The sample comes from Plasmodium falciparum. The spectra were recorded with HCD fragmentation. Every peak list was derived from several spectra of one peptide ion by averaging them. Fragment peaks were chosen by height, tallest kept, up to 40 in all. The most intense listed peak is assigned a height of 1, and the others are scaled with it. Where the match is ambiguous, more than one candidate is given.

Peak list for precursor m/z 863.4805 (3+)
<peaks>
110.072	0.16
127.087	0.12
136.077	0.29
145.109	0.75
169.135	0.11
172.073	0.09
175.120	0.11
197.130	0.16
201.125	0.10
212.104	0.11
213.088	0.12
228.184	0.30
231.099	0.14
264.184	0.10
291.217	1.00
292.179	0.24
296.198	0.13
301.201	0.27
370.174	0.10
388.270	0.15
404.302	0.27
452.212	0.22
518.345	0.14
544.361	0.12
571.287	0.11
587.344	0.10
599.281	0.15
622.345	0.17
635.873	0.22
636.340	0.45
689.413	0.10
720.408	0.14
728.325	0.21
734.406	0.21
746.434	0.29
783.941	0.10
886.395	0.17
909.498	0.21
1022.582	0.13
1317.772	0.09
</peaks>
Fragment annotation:
291.22	y1
404.30	y2
518.35	y3
689.41	y5
746.43	y6
909.50	y7
1022.58	y8
1317.77	y11
292.18	b1
452.21	b2
599.28	b3
728.33	b4
886.40	b6
636.34	b8^2+
734.41	b10^2+
783.94	b11^2+
264.18	a1
571.29	a3
169.14	internal PV-CO
172.07	internal GN
197.13	internal PV
213.09	internal ET-H2O
231.10	internal ET
296.20	internal PVV
544.36	internal TGIK[iTRAQ4plex]
136.08	imm(Y)
145.11	intact tag
Sequence: [iTRAQ4plex]-FC[Carbamidomethyl]FETGIK[iTRAQ4plex]PVVLYGGNNIK[iTRAQ4plex] [high, 99%]
PTMs: an iTRAQ 4-plex tag on the N-terminus, carbamidomethylation on C2, an iTRAQ 4-plex tag on K8 and an iTRAQ 4-plex tag on K19 | Formula: C112[13C]9H190N27[15N]3O30S | Intensity explained: 75% | Order not shown by the fragments: T5-G6, I7-K8, P9-V10, G15-N16